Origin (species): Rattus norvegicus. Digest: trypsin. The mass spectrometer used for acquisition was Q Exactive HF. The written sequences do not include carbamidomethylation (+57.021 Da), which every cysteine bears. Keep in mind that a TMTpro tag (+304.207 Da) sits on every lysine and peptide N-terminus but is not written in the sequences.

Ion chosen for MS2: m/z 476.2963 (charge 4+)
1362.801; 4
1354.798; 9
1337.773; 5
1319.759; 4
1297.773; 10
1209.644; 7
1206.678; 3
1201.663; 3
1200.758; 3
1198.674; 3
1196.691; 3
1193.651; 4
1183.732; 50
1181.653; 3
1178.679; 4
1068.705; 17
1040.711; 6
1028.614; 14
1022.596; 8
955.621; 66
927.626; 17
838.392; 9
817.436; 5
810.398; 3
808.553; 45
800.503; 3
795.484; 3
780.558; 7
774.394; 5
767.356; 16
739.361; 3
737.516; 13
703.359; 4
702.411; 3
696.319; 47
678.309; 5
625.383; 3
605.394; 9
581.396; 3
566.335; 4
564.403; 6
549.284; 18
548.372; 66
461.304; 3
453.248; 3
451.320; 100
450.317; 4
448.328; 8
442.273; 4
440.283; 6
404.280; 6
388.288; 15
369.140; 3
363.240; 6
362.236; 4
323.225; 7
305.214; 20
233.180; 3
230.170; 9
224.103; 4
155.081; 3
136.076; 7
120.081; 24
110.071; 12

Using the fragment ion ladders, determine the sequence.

The precursor m/z of 476.2963 at charge 4+ translates to a neutral mass of 1901.156 Da.

Stepping through the y ions from the C-terminus, beginning from water plus a proton (19.018):
y1 451.320: +432.302 = K(+304.21)
y2 548.372: +97.052 = P
y3 605.394: +57.022 = G
Last y -> MH+ (whole peptide): 1296.77 = an unresolved gap

b series from the N-terminal end, starting value H+ (1.007):
b1 737.516: +736.509 = K(+304.21) with the terminal +304.21
b2 808.553: +71.037 = A
b3 955.621: +147.068 = F
b4 1068.705: +113.084 = L/I
b5 1183.732: +115.027 = D
b6 1297.773: +114.041 = N
b7 1354.798: +57.025 = G
Taking water and the last b ion from MH+ leaves 529.35 = possibly K(+304.21) + P

Record: peptide KAFLDNGPK, matched; mass 1901.156 Da, calculated. The masses do not tell L from I, so that choice is not read from the ladders.

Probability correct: 99%
Annotated peaks: F immonium at 120.081 | int GP at 155.081 | intact tag at 305.214 | y(1)+ at 451.320 | y(2)+ at 548.372 | y(3)+ at 605.394 | y(4)-NH3+ at 702.411 | b(1)+ at 737.516 | a(2)+ at 780.558 | b(2)+ at 808.553 | y(5)-NH3+ at 817.436 | a(3)+ at 927.626 | b(3)+ at 955.621 | a(4)+ at 1040.711 | b(4)+ at 1068.705 | b(5)+ at 1183.732 | b(6)+ at 1297.773 | b(7)-NH3+ at 1337.773 | b(7)+ at 1354.798